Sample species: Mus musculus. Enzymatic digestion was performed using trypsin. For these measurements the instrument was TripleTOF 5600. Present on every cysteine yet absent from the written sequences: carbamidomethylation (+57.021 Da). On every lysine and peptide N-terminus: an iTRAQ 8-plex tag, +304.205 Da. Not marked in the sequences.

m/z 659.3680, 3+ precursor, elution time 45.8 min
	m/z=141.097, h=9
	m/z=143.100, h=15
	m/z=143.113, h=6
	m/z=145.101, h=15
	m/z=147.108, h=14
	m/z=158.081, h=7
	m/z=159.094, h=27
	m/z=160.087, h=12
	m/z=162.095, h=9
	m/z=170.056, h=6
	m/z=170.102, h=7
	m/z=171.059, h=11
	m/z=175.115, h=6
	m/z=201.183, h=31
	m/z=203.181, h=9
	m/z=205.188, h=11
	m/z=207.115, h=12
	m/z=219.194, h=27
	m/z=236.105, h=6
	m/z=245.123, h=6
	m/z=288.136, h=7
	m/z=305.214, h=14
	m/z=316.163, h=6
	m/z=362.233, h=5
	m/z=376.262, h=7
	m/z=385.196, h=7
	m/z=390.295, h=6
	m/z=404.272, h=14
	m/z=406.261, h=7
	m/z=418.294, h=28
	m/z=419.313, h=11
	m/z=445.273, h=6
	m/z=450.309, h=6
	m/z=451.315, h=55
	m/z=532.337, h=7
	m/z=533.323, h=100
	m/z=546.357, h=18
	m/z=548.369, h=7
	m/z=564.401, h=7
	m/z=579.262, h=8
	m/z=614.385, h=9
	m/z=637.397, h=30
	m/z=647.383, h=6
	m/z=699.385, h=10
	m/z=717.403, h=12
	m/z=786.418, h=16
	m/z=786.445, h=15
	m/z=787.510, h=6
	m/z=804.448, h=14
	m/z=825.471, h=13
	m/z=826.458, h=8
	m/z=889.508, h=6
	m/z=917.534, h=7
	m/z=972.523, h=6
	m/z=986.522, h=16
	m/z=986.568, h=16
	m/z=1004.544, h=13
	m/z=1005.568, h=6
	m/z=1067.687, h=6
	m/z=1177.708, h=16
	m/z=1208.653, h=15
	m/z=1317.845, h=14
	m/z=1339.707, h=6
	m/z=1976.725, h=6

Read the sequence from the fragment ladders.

The precursor, m/z 659.3680 with charge state 3+, has neutral mass 1975.082 Da.

Start at 19.018 (water plus a proton) and follow the y series from the C-terminus:
y1 451.315: +432.297 = K(+304.21)
y2 637.397: +186.082 = W
y4 825.471: +188.074 = a mass that would fit G + M, or S + T
y5 972.523: +147.052 = F
Last y ion to MH+: 1003.57 = an unread stretch

b ions, from the N-terminus, starting at a proton (1.007):
b1 418.294: +417.287 = L/I with the terminal +304.21
b2 533.323: +115.029 = D
b4 717.403: +184.080 = a mass that would fit P + S
b5 804.448: +87.045 = S
b6 917.534: +113.086 = L/I
b(n) 1208.653: +291.119 = a mass that would fit Q + Y
b(n) 1339.707: +131.054 = M
Gap between the last b ion and the whole peptide (MH+, less water): 618.37 = a mass that would fit K(+304.21) + W

From b 917.534, y 972.523 and the neutral mass: 87.04 = S
From b 1208.653, y 825.471 and the neutral mass: 57.03 = G

From these steps alone: LD[gap 184.080]SLSFGMWK. I and L are not distinguished.

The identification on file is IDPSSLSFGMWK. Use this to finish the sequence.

184.080: PS, 184.085 by calculation
Total: 1975.070 Da calculated, 1975.082 Da from the precursor.

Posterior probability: 90%
Explained peaks:
- y1, 451.32
- y2, 637.40
- y4, 825.47
- y5, 972.52
- b1, 418.29
- b2, 533.32
- b4, 717.40
- b5, 804.45
- b6, 917.53
- b7, 1004.54
- b9, 1208.65
- b10, 1339.71
- b4-H2O, 699.39
- b5-H2O, 786.42
- a1, 390.30
- imm. W, 159.09
- intact tag, 305.21